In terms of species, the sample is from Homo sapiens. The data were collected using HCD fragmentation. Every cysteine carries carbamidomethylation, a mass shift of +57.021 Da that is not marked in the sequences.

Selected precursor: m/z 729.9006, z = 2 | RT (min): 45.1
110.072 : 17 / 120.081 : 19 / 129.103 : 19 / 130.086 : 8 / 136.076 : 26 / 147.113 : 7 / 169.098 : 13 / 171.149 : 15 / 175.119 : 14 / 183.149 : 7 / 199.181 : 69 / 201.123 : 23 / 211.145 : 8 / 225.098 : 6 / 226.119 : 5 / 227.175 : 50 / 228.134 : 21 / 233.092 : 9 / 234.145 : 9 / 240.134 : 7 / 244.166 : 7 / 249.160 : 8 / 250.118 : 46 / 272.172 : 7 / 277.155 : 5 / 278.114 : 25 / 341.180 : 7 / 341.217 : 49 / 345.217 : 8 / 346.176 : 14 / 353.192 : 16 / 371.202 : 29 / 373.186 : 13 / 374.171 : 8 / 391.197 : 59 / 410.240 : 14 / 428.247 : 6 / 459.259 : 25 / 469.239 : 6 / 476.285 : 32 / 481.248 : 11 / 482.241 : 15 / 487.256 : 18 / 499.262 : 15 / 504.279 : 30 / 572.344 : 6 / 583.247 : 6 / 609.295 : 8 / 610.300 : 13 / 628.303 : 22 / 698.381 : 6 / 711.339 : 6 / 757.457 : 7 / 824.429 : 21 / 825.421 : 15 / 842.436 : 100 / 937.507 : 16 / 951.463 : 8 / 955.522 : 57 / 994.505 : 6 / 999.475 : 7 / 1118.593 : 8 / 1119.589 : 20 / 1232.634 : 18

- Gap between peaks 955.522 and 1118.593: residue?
  For a gap of 163.071, the match is tyrosine (Y), with residue mass 163.063.

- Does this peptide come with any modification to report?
  Modifications to report: none.

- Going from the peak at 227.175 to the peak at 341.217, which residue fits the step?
  The residue mass of asparagine (N) is 114.043, which matches the gap of 114.042.

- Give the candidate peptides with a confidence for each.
  LLNYILTEQHSK
Assignment confidence: 0.99

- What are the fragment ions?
  y1	147.11
y2	234.15
y3	371.20
y4	499.26
y5	628.30
y7	842.44
y8	955.52
y9	1118.59
y10	1232.63
b2	227.18
b3	341.22
b4	504.28
y1-H2O	129.10
y1-NH3	130.09
y3-H2O	353.19
y4-H2O	481.25
y4-NH3	482.24
y5-H2O	610.30
y6-H2O	711.34
y7-H2O	824.43
y8-H2O	937.51
b4-NH3	487.26
a2	199.18
a4	476.29
internal-HS	225.10
internal-LN	228.13
internal-YI-CO	249.16
internal-NY-CO	250.12
internal-YI	277.16
internal-NY	278.11
internal-LNY	391.20
Imm-H	110.07
Imm-Y	136.08

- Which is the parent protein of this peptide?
  Zinc-regulated GTPase metalloprotein activator 1E (ZNG1E, Q5RIA9), residues 58 to 69; it is shared, with other genes numbering 4.

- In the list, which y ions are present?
  y1, y2, y3, y4, y5, y7, y8, y9 and y10.

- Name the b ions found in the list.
  b2, b3 and b4.

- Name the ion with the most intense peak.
  The peak at m/z 842.436 belongs to y7, i.e. the last 7 residues (LTEQHSK), charge 1+.